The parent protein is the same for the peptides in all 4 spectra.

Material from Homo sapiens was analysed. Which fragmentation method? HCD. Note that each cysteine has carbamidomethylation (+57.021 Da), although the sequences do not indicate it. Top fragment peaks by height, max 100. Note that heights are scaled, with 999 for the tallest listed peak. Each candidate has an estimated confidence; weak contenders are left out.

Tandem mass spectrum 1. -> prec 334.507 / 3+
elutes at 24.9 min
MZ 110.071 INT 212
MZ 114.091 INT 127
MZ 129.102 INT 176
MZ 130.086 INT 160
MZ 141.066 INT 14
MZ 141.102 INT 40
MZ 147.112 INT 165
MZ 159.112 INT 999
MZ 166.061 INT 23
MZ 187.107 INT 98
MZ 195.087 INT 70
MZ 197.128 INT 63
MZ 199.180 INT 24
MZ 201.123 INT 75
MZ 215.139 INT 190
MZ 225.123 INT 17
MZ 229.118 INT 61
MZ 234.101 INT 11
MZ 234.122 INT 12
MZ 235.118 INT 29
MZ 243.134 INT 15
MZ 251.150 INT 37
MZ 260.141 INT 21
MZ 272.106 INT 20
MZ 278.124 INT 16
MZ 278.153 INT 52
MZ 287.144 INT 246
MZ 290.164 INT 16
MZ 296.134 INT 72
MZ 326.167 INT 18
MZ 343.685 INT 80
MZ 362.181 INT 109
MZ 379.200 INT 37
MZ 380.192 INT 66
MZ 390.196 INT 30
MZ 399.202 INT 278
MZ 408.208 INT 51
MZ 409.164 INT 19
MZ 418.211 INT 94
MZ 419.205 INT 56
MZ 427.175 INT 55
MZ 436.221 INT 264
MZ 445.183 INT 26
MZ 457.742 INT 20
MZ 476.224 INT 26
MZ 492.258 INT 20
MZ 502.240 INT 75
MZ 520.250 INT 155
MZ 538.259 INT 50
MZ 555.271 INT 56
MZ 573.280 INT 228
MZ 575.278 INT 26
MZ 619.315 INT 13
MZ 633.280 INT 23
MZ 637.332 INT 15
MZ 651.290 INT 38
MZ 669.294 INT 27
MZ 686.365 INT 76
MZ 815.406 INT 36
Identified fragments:
147.112  y1 +K
278.153  y2 +M
379.200  y3 +T
436.221  y4 +G
573.280  y5 +H
287.144  y5++
686.365  y6 +L
343.685  y6++
815.406  y7 +E
408.208  y7++
457.742  y8++ +V
187.107  b2 +SV
129.102  y1-H2O
130.086  y1-NH3
260.141  y2-H2O
418.211  y4-H2O
555.271  y5-H2O
399.202  y7-H2O++
159.112  a2
195.087  int HG
201.123  int VE-CO
215.139  int EL-CO
225.123  int EL-H2O
229.118  int VE
243.134  int EL
251.150  int LH
278.124  int HGT-H2O
296.134  int HGT
362.181  int ELH-H2O
380.192  int ELH
427.175  int HGTM
110.071  imm(H)
Matches: {"SVELHGTMK": 0.99}

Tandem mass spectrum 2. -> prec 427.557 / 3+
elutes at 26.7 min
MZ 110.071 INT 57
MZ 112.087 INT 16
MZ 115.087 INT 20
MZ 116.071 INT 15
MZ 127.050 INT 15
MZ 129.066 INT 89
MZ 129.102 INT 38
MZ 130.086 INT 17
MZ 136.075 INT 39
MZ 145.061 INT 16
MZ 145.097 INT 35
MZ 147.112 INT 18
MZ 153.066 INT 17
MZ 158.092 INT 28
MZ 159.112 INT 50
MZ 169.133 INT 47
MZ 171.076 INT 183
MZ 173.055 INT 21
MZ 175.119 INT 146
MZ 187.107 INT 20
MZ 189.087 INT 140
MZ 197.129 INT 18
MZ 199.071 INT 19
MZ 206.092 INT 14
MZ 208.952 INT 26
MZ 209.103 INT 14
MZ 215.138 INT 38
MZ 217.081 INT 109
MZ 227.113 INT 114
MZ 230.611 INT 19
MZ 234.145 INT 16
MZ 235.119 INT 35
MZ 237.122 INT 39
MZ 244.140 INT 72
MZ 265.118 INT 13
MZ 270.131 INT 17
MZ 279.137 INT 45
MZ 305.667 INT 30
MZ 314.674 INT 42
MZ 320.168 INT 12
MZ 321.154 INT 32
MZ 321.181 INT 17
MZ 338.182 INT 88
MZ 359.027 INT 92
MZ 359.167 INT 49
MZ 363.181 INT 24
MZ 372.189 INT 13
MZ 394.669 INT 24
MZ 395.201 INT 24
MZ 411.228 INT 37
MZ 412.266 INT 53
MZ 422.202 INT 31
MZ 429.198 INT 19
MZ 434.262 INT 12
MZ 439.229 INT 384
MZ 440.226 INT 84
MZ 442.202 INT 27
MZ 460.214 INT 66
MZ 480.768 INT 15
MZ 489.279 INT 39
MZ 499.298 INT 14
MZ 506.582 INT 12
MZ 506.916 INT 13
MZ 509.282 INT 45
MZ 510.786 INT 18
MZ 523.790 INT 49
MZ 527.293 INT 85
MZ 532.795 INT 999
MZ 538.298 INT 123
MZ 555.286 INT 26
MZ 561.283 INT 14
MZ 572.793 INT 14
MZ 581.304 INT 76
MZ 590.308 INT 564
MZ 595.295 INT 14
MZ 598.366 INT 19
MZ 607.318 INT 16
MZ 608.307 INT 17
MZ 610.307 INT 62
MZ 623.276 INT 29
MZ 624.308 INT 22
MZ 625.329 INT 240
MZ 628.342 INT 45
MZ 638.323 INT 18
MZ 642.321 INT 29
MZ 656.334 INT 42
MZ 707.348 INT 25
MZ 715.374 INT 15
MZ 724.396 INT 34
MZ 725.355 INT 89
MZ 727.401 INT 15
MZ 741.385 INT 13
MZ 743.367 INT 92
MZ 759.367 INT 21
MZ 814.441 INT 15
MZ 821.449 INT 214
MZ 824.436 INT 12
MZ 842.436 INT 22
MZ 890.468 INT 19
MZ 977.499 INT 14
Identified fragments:
175.119  y1 +R
338.182  y2 +Y
439.229  y3 +T
538.298  y4 +V
625.329  y5 +S
724.396  y6 +V
821.449  y7 +P
411.228  y7++
489.279  y8++ +R
532.795  y9++ +S
590.308  y10++ +D
217.081  b2 +TD
460.214  b4 +SR
230.611  b4++
279.137  b5++ +P
656.334  b6 +V
743.367  b7 +S
372.189  b7++
842.436  b8 +V
158.092  y1-NH3
320.168  y2-H2O
321.154  y2-NH3
422.202  y3-NH3
607.318  y5-H2O
608.307  y5-NH3
480.768  y8-NH3++
523.790  y9-H2O++
581.304  y10-H2O++
199.071  b2-H2O
442.202  b4-H2O
270.131  b5-H2O++
638.323  b6-H2O
725.355  b7-H2O
363.181  b7-H2O++
189.087  a2
628.342  a6
715.374  a7
814.441  a8
159.112  int VS-CO
169.133  int PV-CO
187.107  int VS
197.129  int PV
237.122  int TY-CO
244.140  int SR
265.118  int TY
359.167  int DSR
112.087  imm(R-NH3)
136.075  imm(Y)
Matches: {"TDSRPVSVTYR": 0.99}

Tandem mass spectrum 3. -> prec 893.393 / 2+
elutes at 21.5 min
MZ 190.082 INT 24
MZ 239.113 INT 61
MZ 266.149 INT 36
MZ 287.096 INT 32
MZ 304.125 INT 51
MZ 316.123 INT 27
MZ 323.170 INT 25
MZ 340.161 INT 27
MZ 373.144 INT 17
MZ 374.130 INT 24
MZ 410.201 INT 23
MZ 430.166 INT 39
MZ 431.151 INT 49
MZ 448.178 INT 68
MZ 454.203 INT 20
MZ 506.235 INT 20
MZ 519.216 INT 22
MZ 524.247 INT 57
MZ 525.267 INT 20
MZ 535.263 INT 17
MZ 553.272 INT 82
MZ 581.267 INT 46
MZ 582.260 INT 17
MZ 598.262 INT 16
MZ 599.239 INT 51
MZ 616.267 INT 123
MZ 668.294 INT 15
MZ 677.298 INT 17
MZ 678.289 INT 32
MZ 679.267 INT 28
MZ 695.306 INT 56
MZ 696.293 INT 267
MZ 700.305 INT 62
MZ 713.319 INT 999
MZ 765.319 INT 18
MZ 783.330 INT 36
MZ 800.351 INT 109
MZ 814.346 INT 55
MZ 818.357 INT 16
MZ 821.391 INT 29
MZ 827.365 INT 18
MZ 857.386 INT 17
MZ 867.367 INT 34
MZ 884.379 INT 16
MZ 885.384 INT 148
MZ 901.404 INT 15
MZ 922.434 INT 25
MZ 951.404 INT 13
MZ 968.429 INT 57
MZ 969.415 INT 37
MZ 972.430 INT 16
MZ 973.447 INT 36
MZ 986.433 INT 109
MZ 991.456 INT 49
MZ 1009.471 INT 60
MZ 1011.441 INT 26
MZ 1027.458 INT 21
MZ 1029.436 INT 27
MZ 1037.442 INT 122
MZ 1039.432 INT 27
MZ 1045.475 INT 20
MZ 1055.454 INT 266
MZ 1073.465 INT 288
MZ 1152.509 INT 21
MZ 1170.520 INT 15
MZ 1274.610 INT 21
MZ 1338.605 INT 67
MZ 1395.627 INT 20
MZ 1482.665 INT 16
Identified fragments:
190.082  y2 +GN
304.125  y3 +N
448.178  y5 +GS
519.216  y6 +A
616.267  y7 +P
713.319  y8 +P
800.351  y9 +S
901.404  y10 +T
972.430  y11 +A
239.113  b2 +TH
340.161  b3 +T
454.203  b4 +N
553.272  b5 +V
700.305  b6 +M[Oxidation]
814.346  b7 +N
885.384  b8 +A
986.433  b9 +T
1073.465  b10 +S
1170.520  b11 +P
1338.605  b13 +PA
1395.627  b14 +G
1482.665  b15 +S
827.365  b17++ +NG
287.096  y3-NH3
373.144  y4-H2O
374.130  y4-NH3
430.166  y5-H2O
431.151  y5-NH3
598.262  y7-H2O
599.239  y7-NH3
695.306  y8-H2O
696.293  y8-NH3
783.330  y9-NH3
535.263  b5-H2O
821.391  b8-CH4SO
867.367  b8-H2O
922.434  b9-CH4SO
968.429  b9-H2O
969.415  b9-NH3
1009.471  b10-CH4SO
1055.454  b10-H2O
1152.509  b11-H2O
1274.610  b13-CH4SO
818.357  b17-H2O++
857.386  a8
1045.475  a10
884.379  precursor-H2O++
266.149  int PPA
316.123  int GSNG
323.170  int PPAG
410.201  int PPAGS
524.247  int PPAGSN
Matches: {"THTNVM[Oxidation]NATSPPAGSNGN": 0.99}

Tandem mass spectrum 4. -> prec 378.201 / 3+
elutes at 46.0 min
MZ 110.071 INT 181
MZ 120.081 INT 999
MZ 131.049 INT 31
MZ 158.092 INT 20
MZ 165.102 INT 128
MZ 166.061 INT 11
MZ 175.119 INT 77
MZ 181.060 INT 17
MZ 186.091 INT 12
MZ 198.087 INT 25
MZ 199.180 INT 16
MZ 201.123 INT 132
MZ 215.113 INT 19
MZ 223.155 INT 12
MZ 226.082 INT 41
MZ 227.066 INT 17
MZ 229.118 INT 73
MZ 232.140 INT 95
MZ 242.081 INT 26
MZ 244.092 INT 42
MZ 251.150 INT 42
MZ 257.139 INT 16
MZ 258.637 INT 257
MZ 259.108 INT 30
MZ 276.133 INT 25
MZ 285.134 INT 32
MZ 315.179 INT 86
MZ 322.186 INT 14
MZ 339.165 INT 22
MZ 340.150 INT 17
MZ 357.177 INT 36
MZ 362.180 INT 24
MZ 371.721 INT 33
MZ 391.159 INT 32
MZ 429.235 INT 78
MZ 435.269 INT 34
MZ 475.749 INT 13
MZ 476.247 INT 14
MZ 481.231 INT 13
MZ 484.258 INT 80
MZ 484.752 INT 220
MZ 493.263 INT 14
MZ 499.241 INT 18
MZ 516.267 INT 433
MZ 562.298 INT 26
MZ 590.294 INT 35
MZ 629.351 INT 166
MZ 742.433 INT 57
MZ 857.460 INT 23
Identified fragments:
175.119  y1 +R
232.140  y2 +G
516.267  y4 +HF
258.637  y4++
629.351  y5 +L
315.179  y5++
742.433  y6 +L
371.721  y6++
857.460  y7 +D
429.235  y7++
493.263  y8++ +Q
276.133  b2 +FQ
391.159  b3 +D
158.092  y1-NH3
215.113  y2-NH3
362.180  y3-NH3
499.241  y4-NH3
484.258  y8-H2O++
484.752  y8-NH3++
259.108  b2-NH3
201.123  int DL-CO
223.155  int LH-CO
229.118  int DL
244.092  int QD
251.150  int LH
257.139  int HF-CO
285.134  int HF
357.177  int QDL
110.071  imm(H)
120.081  imm(F)
Matches: {"FQDLLHFGR": 0.99}

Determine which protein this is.
WD repeat-containing protein 20 (WDR20, Q8TBZ3).

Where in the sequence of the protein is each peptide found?
SVELHGTMK (251-259), FQDLLHFGR (334-342), TDSRPVSVTYR (358-368), THTNVMNATSPPAGSNGN (399-416).

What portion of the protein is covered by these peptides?
Coverage 8% (47/569 residues).